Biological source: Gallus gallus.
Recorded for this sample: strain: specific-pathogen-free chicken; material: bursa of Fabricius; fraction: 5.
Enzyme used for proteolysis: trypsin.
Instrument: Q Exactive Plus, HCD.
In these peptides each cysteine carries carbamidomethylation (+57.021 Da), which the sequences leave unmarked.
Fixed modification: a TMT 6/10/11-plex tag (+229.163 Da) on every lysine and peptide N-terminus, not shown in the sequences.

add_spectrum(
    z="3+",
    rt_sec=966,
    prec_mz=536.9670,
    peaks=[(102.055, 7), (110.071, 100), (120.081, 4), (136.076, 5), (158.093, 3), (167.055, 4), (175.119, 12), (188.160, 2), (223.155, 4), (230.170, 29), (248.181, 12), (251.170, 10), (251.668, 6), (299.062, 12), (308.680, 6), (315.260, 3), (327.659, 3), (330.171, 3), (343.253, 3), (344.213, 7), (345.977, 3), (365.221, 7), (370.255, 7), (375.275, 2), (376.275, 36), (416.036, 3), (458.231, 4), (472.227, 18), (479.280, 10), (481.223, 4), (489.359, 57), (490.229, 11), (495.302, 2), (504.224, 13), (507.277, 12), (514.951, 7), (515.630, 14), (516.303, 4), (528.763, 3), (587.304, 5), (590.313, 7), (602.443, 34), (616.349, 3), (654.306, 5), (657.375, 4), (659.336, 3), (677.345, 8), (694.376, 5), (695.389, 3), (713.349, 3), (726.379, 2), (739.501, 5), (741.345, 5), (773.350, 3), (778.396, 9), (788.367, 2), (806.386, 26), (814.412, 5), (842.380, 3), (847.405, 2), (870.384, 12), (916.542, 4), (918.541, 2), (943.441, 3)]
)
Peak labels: 376.275 y1 +K | 489.359 y2 +L | 602.443 y3 +L | 739.501 y4 +H | 370.255 y4 2+ | 344.213 b1 +N | 507.277 b2 +Y | 654.306 b3 +M(ox) | 741.345 b4 +S | 870.384 b5 +E | 504.224 b6 2+ +H | 590.313 b3-CH4SO | 677.345 b4-CH4SO | 806.386 b5-CH4SO | 943.441 b6-CH4SO | 479.280 a2 | 713.349 a4 | 515.630 precursor-CH4SO 3+ | 102.055 immonium E | 110.071 immonium H | 136.076 immonium Y | 230.170 cleaved tag
Peptide matches:
- NYM(ox)SEHLLK (confidence 99%)
Modified residues: oxidation on M3; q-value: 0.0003